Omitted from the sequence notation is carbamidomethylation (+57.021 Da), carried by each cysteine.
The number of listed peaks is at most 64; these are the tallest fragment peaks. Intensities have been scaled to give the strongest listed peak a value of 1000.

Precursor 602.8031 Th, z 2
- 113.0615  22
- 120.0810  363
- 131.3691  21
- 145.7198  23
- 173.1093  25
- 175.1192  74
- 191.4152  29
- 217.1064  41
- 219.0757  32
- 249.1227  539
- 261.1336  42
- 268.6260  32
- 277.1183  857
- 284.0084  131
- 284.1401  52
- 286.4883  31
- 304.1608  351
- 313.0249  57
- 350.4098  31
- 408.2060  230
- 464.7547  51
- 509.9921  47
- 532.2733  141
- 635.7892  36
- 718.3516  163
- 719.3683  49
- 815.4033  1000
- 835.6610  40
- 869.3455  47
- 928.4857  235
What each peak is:
* 120.0810 = F immonium
* 175.1192 = y1
* 249.1227 = a2
* 277.1183 = b2
* 284.1401 = internal-PW
* 304.1608 = y2
* 408.2060 = y6^2
* 532.2733 = y4
* 718.3516 = y5
* 815.4033 = y6
* 928.4857 = y7
Proposed sequence: FELPWLDER 0.99
Modified residues: none
Formula: C57H81N13O16
Mass error: -0.6 ppm
Protein match: Male-specific lethal 1 homolog (MSL1, Q68DK7)
Protein positions: 587-595
Species: Homo sapiens

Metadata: organism=Homo sapiens. For these spectra the fragmentation method was HCD.